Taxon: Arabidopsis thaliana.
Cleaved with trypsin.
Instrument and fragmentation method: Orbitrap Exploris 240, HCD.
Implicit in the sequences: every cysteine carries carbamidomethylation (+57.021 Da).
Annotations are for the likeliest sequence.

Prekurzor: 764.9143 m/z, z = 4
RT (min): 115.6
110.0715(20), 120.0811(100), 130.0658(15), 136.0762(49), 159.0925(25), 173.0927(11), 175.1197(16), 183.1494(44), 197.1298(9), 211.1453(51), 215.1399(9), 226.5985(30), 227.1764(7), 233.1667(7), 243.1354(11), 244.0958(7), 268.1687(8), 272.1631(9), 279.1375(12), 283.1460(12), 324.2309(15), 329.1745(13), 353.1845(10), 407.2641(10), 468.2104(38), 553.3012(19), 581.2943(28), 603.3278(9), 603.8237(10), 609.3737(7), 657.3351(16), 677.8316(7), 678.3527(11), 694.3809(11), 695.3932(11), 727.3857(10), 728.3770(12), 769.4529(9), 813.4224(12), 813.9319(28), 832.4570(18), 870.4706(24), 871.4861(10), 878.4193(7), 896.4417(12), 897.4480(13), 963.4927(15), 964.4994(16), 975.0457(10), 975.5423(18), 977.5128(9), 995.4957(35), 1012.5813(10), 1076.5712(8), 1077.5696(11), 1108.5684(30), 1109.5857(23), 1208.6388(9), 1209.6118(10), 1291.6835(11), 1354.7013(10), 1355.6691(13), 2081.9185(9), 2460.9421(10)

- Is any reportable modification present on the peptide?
  Yes. Modification entry: oxidation on M23.

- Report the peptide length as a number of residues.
  25 residues.

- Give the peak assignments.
  y1 (175.12); y5 (695.39); y6 (832.46); y7 (963.49); y8 (1076.57); y10 (1354.70); y11^2+ (727.39); y13^2+ (813.42); y16^2+ (975.05); b7 (896.44); b8 (995.50); b9 (1108.57); b10^2+ (603.33); y5-NH3 (678.35); y8-CH4SO (1012.58); b7-H2O (878.42); a2 (283.15); TAV internal (272.16); LPL internal (324.23); imm. H (110.07); imm. F (120.08); imm. Y (136.08); b10^2+ M+1 (603.82); b7 M+1 (897.45); y7 M+1 (964.50); y16^2+ M+1 (975.54)

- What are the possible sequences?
  * FYSLHTFVLPLLTAVFMLMHFLM(ox)IR: 99%

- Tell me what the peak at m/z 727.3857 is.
  That's y11^2+ at m/z 727.3857, in other words the last 11 residues (VFMLMHFLMIR), charge 2+.

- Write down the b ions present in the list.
  b7, b8, b9 and b10.

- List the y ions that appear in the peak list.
  y1, y5, y6, y7, y8, y10, y11, y13 and y16.

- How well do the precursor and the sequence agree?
  A theoretical m/z of 764.9136 puts the error at +0.9 ppm.